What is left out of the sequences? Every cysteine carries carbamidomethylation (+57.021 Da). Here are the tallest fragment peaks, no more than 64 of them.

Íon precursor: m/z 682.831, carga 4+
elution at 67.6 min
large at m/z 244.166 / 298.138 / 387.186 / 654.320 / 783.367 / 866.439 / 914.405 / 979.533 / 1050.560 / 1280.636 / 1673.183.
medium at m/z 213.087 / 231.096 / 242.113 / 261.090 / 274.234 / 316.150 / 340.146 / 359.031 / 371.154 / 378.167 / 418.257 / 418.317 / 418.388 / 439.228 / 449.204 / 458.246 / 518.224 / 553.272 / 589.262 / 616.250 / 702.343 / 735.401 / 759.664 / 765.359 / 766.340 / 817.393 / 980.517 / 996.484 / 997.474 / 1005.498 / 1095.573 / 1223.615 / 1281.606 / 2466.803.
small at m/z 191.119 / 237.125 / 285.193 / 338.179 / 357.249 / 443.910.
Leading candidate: SATEFAINYVNTHGPLVMETNTYR (90%)
Modifications: none; Elemental formula: C120H182N32O39S; Share of listed intensity explained: 50%; Backbone bonds with an ion: 9 of 23; Precursor neutral mass: 2727.295 Da; Order not fixed by the main ion series: S1-Y9, V10-H13, P15-V17, Y23-R24
Annotated peaks: 213.087 [int TE-H2O], 231.096 [int TE], 242.113 [b3-H2O], 261.090 [int ME], 338.179 [y2], 371.154 [b4-H2O], 378.167 [int TEF], 439.228 [y3], 449.204 [int ATEF], 518.224 [b5-H2O], 553.272 [y4], 589.262 [b6-H2O], 654.320 [y5], 702.343 [b7-H2O], 765.359 [y6-H2O], 766.340 [y6-NH3], 783.367 [y6], 866.439 [y15++], 914.405 [y7], 996.484 [y17-NH3++], 997.474 [b9], 1223.615 [y10], 1280.636 [y11]
Probably mixed in: DSLALMQSYLPK (2+), giving 244.166 [y2], 316.150 [b3], 357.249 [y3], 387.186 [b4], 735.401 [y6], 979.533 [y8]

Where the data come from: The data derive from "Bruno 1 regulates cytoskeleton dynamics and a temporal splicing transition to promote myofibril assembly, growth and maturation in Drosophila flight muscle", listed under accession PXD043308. The sample derives from Drosophila melanogaster. Recorded for this sample: material: flight muscle. Protein digestion was performed with trypsin. The mass spectrometer used was Q Exactive HF, with HCD as the fragmentation method.